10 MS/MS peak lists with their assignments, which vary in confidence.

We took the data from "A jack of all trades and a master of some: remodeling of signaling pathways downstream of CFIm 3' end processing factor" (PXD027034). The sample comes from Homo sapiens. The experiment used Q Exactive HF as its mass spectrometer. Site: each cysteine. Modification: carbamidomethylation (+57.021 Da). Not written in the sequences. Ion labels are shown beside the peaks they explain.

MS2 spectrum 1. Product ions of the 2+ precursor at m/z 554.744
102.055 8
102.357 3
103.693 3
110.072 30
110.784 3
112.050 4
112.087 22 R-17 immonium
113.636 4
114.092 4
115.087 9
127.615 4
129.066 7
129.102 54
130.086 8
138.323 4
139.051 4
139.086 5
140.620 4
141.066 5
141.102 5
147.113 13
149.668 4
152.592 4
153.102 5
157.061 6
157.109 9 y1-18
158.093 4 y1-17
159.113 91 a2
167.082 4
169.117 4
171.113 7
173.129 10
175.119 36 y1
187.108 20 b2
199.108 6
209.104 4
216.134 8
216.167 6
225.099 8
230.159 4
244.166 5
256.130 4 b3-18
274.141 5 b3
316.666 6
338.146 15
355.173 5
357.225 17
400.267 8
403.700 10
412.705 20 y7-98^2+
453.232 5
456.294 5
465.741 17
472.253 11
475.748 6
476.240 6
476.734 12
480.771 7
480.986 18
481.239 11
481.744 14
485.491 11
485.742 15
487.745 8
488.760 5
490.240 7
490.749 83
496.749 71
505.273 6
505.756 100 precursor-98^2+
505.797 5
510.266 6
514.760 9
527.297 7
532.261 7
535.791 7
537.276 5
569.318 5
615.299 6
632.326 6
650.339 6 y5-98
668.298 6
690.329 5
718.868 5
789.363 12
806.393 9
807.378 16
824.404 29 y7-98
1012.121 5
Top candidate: SVSSSS(+79.97)YRR
Probability correct: 50%
Alternative assignments: SVSSS(+79.97)SYRR, 40%; SVSS(+79.97)SSYRR, 5%

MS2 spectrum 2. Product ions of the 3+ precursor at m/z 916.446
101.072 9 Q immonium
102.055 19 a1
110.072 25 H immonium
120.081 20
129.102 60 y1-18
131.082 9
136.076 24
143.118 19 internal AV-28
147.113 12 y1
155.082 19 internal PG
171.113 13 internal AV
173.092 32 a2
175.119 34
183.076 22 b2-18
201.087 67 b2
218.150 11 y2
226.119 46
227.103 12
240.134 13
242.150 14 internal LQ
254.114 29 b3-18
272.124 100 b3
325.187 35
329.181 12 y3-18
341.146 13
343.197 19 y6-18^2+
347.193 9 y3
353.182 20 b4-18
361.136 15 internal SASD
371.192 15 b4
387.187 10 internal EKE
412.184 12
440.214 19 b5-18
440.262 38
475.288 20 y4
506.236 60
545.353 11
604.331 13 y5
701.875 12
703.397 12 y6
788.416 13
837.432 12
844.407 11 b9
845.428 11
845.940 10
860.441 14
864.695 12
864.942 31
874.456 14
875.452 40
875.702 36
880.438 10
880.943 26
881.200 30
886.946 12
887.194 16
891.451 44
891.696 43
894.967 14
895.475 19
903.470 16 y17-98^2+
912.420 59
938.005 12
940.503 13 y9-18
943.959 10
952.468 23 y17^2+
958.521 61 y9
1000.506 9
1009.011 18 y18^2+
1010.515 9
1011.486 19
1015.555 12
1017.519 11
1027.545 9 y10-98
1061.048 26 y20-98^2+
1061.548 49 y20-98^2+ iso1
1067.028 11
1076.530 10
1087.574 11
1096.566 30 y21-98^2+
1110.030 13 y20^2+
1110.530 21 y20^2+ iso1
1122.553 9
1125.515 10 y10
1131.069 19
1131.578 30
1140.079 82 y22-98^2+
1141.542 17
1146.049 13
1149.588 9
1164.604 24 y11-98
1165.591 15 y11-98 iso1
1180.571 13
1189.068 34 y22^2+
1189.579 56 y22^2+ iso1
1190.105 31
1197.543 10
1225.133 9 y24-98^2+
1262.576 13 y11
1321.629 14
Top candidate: EAAVSASDILQESAIHS(+79.97)PGTVEKEAK
Probability correct: 95%
Formula: C113H188N31O46P

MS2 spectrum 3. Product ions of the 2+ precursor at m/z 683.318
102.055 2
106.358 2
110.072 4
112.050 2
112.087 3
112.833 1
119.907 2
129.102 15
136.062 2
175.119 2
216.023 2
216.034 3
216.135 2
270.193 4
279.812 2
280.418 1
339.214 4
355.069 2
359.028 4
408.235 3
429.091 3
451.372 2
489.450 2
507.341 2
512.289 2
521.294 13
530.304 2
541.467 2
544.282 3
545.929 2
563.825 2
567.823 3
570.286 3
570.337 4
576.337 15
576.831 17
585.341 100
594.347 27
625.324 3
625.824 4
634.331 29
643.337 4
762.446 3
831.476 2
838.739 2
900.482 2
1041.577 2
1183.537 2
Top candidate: unidentified

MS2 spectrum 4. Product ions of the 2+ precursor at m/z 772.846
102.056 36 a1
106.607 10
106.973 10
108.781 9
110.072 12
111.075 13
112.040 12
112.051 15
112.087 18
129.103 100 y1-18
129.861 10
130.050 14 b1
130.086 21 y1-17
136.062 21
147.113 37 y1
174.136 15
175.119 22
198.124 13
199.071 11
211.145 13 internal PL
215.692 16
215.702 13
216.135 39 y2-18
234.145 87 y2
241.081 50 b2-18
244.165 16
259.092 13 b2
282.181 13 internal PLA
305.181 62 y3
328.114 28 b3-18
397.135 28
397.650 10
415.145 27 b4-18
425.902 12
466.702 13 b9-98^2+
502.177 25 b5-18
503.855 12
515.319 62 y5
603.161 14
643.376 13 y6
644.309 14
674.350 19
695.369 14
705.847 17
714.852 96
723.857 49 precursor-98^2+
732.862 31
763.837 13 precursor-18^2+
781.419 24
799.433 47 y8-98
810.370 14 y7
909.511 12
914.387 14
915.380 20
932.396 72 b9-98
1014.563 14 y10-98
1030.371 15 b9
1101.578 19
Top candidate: (+42.01)-SESSSKSS(+79.97)QPLASK
Probability correct: 65%
Alternative assignments: (+42.01)-SESSSKS(+79.97)SQPLASK, 30%

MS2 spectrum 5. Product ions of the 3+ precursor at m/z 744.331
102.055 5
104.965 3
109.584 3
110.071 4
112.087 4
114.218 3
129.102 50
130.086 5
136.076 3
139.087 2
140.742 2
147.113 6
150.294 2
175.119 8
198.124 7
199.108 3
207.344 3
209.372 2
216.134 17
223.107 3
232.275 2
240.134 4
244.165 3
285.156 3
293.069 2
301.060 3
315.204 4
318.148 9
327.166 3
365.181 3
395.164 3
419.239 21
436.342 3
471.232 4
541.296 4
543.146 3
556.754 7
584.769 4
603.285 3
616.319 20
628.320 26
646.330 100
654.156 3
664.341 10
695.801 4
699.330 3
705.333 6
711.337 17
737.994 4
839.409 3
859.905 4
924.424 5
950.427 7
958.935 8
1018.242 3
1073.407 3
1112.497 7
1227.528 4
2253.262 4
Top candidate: not identified

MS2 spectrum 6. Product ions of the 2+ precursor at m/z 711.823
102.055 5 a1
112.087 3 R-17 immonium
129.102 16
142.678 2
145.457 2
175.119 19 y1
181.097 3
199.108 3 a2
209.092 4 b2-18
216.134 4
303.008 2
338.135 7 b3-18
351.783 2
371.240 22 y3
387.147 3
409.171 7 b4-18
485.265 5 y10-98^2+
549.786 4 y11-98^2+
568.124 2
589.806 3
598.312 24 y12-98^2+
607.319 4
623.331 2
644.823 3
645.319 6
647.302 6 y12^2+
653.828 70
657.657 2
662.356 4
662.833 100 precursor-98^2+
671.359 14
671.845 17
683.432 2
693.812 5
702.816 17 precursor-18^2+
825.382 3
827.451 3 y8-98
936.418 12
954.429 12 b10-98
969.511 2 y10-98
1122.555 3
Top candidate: EPEAASSRGS(+79.97)PVR
Probability correct: 80%
Alternative assignments: EPEAAS(+79.97)SRGSPVR, 10%; EPEAASS(+79.97)RGSPVR, 10%

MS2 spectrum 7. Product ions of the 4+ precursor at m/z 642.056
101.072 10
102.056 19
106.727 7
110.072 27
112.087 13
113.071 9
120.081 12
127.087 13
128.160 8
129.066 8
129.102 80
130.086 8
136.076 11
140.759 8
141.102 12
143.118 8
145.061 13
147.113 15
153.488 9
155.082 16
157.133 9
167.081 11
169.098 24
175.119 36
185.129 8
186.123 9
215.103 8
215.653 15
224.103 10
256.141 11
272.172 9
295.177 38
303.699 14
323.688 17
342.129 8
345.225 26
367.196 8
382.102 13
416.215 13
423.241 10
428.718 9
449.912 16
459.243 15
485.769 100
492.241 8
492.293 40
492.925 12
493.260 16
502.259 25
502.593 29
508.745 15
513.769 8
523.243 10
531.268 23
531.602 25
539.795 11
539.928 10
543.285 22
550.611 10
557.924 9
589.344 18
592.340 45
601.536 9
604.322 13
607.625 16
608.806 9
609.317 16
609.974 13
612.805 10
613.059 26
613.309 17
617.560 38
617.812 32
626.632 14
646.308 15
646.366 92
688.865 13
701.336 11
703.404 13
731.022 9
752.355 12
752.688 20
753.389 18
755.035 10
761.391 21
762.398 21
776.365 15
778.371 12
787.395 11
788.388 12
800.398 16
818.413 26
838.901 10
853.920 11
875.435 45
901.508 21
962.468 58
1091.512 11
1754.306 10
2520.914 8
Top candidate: no reliable match

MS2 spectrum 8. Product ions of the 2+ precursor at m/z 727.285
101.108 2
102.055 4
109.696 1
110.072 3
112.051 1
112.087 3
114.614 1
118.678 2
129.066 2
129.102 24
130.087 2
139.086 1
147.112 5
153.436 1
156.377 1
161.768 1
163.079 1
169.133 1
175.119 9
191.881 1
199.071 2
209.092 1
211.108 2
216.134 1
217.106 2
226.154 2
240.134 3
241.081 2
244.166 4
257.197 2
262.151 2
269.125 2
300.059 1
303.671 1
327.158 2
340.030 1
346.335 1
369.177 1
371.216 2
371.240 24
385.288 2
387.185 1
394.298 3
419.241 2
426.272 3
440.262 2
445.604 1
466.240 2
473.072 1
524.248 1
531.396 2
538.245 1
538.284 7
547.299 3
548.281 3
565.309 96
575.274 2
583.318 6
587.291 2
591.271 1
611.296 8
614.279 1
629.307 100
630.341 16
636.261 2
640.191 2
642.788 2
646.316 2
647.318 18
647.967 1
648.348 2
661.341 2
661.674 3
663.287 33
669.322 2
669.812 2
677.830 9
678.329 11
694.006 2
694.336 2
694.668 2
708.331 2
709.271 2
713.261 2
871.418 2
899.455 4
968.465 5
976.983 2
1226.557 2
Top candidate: no confident match

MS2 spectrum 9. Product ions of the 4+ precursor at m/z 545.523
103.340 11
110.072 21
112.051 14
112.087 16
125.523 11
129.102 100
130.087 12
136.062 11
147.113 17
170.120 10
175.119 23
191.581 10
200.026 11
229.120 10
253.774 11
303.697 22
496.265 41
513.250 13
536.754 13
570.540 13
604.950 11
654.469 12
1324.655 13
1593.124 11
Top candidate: no confident match

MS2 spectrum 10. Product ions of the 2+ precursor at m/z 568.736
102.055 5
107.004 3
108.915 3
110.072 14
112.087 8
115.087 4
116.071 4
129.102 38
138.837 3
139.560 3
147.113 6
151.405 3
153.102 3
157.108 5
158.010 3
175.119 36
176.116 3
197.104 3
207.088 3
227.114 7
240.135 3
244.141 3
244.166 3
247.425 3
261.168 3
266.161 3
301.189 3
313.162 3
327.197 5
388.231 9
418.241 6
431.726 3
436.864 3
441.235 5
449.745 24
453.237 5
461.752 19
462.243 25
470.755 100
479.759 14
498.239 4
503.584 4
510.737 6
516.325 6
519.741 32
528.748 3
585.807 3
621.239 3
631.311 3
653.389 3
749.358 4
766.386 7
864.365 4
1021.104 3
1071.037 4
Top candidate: no confident match